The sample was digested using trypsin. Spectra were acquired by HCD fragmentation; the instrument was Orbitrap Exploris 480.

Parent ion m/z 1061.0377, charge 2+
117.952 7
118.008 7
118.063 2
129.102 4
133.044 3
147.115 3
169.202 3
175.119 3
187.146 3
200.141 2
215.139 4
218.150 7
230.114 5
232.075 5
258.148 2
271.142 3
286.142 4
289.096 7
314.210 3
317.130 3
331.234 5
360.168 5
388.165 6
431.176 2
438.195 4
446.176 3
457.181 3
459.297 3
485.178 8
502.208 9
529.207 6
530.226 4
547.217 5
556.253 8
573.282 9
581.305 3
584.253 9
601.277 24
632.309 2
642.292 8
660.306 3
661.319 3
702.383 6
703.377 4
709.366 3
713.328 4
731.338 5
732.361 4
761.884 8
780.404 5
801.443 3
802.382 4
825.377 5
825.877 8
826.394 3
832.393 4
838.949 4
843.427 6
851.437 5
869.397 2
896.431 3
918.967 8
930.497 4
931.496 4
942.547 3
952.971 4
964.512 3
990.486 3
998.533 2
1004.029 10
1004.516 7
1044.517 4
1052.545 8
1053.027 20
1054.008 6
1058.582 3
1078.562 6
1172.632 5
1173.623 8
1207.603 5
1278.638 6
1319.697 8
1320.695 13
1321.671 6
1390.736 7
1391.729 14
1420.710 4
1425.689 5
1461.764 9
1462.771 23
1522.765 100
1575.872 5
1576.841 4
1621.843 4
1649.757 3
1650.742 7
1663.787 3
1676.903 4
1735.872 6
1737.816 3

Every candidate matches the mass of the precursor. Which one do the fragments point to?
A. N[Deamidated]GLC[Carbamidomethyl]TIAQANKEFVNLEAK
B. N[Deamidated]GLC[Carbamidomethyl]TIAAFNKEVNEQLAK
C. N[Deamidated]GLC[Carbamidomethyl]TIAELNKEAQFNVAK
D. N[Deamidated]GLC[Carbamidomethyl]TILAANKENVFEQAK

Option B. Matched b and y ions: 9 for A, 18 for B, 9 for C and 7 for D.

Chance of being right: 90%
Fragment ions:
  129.10 y1-H2O
  133.04 Imm-C(cam)
  147.12 y1
  200.14 y2-H2O
  218.15 y2
  258.15 a3
  286.14 b3
  314.21 y3-NH3
  331.23 y3
  446.18 b4
  459.30 y4
  529.21 b5-H2O
  547.22 b5
  632.31 a6
  642.29 b6-H2O
  660.31 b6
  702.38 y6
  713.33 b7-H2O
  731.34 b7
  801.44 y7
  802.38 b8
  930.50 y8
  931.50 y8 isotope
  1058.58 y9
  1172.63 y10
  1319.70 y11
  1390.74 y12
  1461.76 y13